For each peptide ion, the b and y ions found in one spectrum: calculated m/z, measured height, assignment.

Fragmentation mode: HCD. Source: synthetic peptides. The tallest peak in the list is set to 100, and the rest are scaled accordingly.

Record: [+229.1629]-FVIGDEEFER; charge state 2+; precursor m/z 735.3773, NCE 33
709.3151 : 100 "y5+"
761.4395 : 90 "b5+"
175.1190 : 80 "y1+"
377.2386 : 75 "b1+"
476.3070 : 68 "b2+"
1019.5247 : 42 "b7+"
451.2299 : 40 "y3+"
589.3911 : 38 "b3+"
1093.5160 : 32 "y9+"
994.4476 : 30 "y8+"
881.3635 : 29 "y7+"
580.2725 : 28 "y4+"
890.4821 : 25 "b6+"
1295.6357 : 17 "b9+"
1166.5931 : 10 "b8+"
646.4125 : 9 "b4+"
304.1616 : 6 "y2+"
824.3421 : 5 "y6+"

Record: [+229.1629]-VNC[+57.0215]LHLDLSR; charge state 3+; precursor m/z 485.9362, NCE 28
603.3461 : 100 "y5+"
427.2312 : 73 "b5++"
490.2620 : 53 "y4+"
716.3962 : 52 "b4+"
740.4050 : 40 "y6+"
370.7061 : 38 "y6++"
541.2867 : 29 "b7++"
375.2350 : 28 "y3+"
443.2816 : 15 "b2+"
483.7733 : 14 "b6++"
175.1190 : 8 "y1+"
597.8287 : 6 "b8++"
564.2849 : 4 "y9++"
641.3448 : 4 "b9++"
853.4890 : 4 "y7+"
262.1510 : 3 "y2+"
329.2386 : 2 "b1+"
507.2635 : 2 "y8++"

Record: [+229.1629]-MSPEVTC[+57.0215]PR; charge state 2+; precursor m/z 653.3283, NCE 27
632.3185 : 100 "y5+"
361.2107 : 96 "b1+"
448.2427 : 80 "b2+"
674.3381 : 64 "b4+"
858.4138 : 62 "y7+"
945.4459 : 51 "y8+"
1034.4849 : 39 "b7+"
874.4542 : 25 "b6+"
272.1717 : 23 "y2+"
175.1190 : 19 "y1+"
773.4065 : 19 "b5+"
432.2024 : 12 "y3+"
533.2501 : 10 "y4+"

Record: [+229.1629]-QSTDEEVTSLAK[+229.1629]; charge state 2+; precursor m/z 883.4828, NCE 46
661.3354 : 100 "b4+"
358.2288 : 80 "b1+"
919.4206 : 58 "b6+"
376.2757 : 49 "y1+"
790.3781 : 48 "b5+"
447.3128 : 36 "y2+"
445.2608 : 29 "b2+"
546.3085 : 13 "b3+"
647.4290 : 12 "y4+"
1018.4890 : 12 "b7+"
560.3969 : 11 "y3+"
748.4766 : 10 "y5+"
1119.5367 : 4 "b8+"
1206.5687 : 3 "b9+"
847.5450 : 2 "y6+"
976.5876 : 2 "y7+"

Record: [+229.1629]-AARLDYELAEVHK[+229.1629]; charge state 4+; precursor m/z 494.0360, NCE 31
681.3668 : 100 "b10++"
257.1710 : 60 "y2++"
376.2757 : 54 "y1+"
616.8455 : 38 "b9++"
513.3347 : 37 "y2+"
306.7052 : 25 "y3++"
730.9009 : 25 "b11++"
378.7319 : 23 "b5++"
581.3269 : 21 "b8++"
524.7849 : 15 "b7++"
463.2870 : 6 "y6++"
609.3400 : 6 "y8++"
612.4031 : 6 "y3+"
533.2894 : 5 "b12+++"
741.4457 : 4 "y4+"
406.7450 : 3 "y5++"
460.2636 : 3 "b6++"
1361.7262 : 3 "b10+"
264.6764 : 2 "b3++"
371.2265 : 2 "y4++"
666.8535 : 2 "y9++"
812.4828 : 2 "y5+"
301.2073 : 1 "b1+"
482.5994 : 1 "y10+++"
1048.5625 : 1 "b7+"
1161.6465 : 1 "b8+"
1232.6836 : 1 "b9+"

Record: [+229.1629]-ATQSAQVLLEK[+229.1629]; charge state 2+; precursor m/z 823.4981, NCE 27
376.2757 : 100 "y1+"
731.4865 : 69 "y4+"
816.4413 : 56 "b6+"
618.4024 : 55 "y3+"
301.2073 : 54 "b1+"
505.3183 : 54 "y2+"
915.5097 : 53 "b7+"
530.3136 : 40 "b3+"
830.5549 : 39 "y5+"
1028.5938 : 37 "b8+"
688.3827 : 36 "b5+"
1270.7205 : 34 "b10+"
402.2550 : 30 "b2+"
617.3456 : 30 "b4+"
1141.6779 : 30 "b9+"
1116.6826 : 28 "y8+"
958.6135 : 26 "y6+"
1029.6505 : 25 "y7+"
1345.7888 : 25 "y10+"

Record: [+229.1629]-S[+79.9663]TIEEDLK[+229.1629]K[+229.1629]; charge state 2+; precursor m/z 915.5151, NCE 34
846.6177 : 100 "y3+"
376.2757 : 96 "y1+"
733.5336 : 30 "y2+"
961.6447 : 24 "y4+"
1219.7299 : 23 "y6+"
397.1686 : 22 "b1+"
1090.6873 : 20 "y5+"
717.4344 : 15 "y8++"
1433.8616 : 15 "y8+"
545.8472 : 12 "y5++"
1332.8138 : 12 "y7+"
481.3260 : 10 "y4++"
984.4124 : 9 "b6+"
610.3685 : 8 "y6++"
740.3429 : 7 "b4+"
666.9106 : 5 "y7++"
727.8809 : 5 "b8++"
611.3003 : 4 "b3+"
869.3855 : 4 "b5+"
498.2162 : 2 "b2+"

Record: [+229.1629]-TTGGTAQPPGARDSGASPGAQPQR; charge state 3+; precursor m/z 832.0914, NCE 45
647.3562 : 100 "b5+"
175.1190 : 92 "y1+"
846.4518 : 89 "b7+"
1055.5228 : 89 "y11+"
718.3933 : 80 "b6+"
400.2303 : 61 "y3+"
753.4002 : 60 "y7+"
331.2179 : 49 "b1+"
546.3085 : 43 "b4+"
1170.5498 : 41 "y12+"
968.4908 : 29 "y10+"
840.4323 : 27 "y8+"
824.9111 : 24 "y17++"
432.2656 : 21 "b2+"
489.2870 : 19 "b3+"
948.4741 : 16 "b19++"
871.4370 : 14 "b17++"
911.4694 : 14 "y9+"
656.3475 : 13 "y6+"
528.2889 : 9 "y4+"
599.3260 : 9 "y5+"
720.3757 : 9 "b13++"
776.3848 : 8 "y16++"
827.9210 : 8 "b16++"
1032.0043 : 7 "y22++"
1082.5281 : 6 "y23++"
303.1775 : 5 "y2+"
924.4590 : 5 "y19++"
377.2037 : 4 "y7++"
662.8622 : 4 "b12++"
888.9404 : 4 "y18++"
983.9926 : 4 "b20++"
699.3477 : 3 "y14++"
1003.4935 : 3 "y21++"
663.8291 : 2 "y13++"
727.8584 : 2 "y15++"
974.9828 : 2 "y20++"
1048.0220 : 2 "b21++"
1097.5789 : 2 "b10+"

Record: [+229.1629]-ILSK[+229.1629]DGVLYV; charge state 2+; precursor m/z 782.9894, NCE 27
724.4499 : 100 "b9++"
642.9182 : 96 "b8++"
508.3312 : 80 "b5++"
586.3762 : 52 "b7++"
343.2543 : 18 "b1+"
1222.7245 : 9 "y9+"
456.3383 : 8 "b2+"
281.1496 : 6 "y2+"
1109.6404 : 6 "y8+"
536.8420 : 4 "b6++"
1015.6552 : 3 "b5+"
543.3704 : 2 "b3+"
1171.7451 : 2 "b7+"
394.2336 : 1 "y3+"

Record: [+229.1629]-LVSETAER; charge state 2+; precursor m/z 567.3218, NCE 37
175.1190 : 100 "y1+"
658.3973 : 44 "b4+"
791.3893 : 44 "y7+"
343.2543 : 42 "b1+"
759.4450 : 39 "b5+"
476.2463 : 35 "y4+"
959.5247 : 31 "b7+"
830.4821 : 30 "b6+"
442.3227 : 26 "b2+"
692.3210 : 26 "y6+"
529.3547 : 16 "b3+"
375.1987 : 5 "y3+"
304.1616 : 4 "y2+"
605.2889 : 4 "y5+"

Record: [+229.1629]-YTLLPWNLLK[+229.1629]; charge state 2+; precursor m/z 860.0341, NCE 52
494.2812 : 100 "b2+"
393.2336 : 97 "b1+"
607.3653 : 31 "b3+"
376.2757 : 30 "y1+"
489.3598 : 13 "y2+"
720.4493 : 9 "b4+"
602.4438 : 4 "y3+"
716.4868 : 3 "y4+"

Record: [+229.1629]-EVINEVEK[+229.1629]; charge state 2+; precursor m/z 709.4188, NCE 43
359.2128 : 100 "b1+"
458.2812 : 53 "b2+"
376.2757 : 27 "y1+"
571.3653 : 18 "b3+"
685.4082 : 17 "b4+"
814.4508 : 17 "b5+"
505.3183 : 16 "y2+"
604.3867 : 10 "y3+"
847.4723 : 9 "y5+"
733.4293 : 5 "y4+"
913.5192 : 4 "b6+"
960.5563 : 4 "y6+"
1042.5618 : 2 "b7+"
1059.6248 : 2 "y7+"